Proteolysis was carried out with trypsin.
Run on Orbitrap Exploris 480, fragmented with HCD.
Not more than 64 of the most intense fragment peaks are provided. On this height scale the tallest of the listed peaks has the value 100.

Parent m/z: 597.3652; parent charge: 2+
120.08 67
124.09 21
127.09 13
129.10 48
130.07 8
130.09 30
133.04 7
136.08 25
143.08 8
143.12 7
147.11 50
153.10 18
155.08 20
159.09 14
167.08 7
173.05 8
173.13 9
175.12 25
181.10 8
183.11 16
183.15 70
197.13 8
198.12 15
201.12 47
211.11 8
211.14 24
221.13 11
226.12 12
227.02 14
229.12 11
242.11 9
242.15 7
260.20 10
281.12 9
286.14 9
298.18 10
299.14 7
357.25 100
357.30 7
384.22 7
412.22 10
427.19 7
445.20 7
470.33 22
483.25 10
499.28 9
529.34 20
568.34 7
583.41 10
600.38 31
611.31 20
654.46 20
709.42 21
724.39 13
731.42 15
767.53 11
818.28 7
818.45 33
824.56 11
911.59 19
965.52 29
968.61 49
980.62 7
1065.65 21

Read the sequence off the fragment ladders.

The precursor at m/z 597.3652, charge 2+, has a neutral mass of 1192.716 Da.

y ladder from the C-terminus, baseline water + proton = 19.018:
y1 147.11: +128.09 = K
y2 260.20: +113.09 = L/I
y3 357.25: +97.05 = P
y4 470.33: +113.08 = L/I
y5 583.41: +113.08 = L/I
y6 654.46: +71.05 = A
y7 767.53: +113.07 = L/I
y8 824.56: +57.03 = G
y9 911.59: +87.03 = S
y10 968.61: +57.02 = G
y11 1065.65: +97.04 = P
Going from the last y ion to the whole peptide (MH+): 128.07 = A with the terminal +57.02

Series: b; read from: N-terminus; start: a proton (1.007):
b2 226.12: +225.11 = possibly P + Q
b? 427.19: +201.07 = possibly N + S
b? 611.31: +184.12 = possibly A + L/I
b? 724.39: +113.08 = L/I

The peptide that matches is [+57.0215]-APGSGLALLPLK, with a calculated mass of 1192.718 Da. The steps do not tell L from I, so the letters chosen there are not shown by the ladders.

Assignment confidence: 85%
Interpreted peaks:
y1-H2O: 129.10
y1-NH3: 130.09
y1: 147.11
a2: 198.12
b2: 226.12
internal PGS: 242.11
internal GLA: 242.15
y2: 260.20
internal PGSG: 299.14
y3: 357.25
internal PGSGL: 412.22
b5: 427.19
y4: 470.33
y5: 583.41
b7: 611.31
y6: 654.46
b8: 724.39
y7: 767.53
y8: 824.56
y9: 911.59
y10: 968.61
y11: 1065.65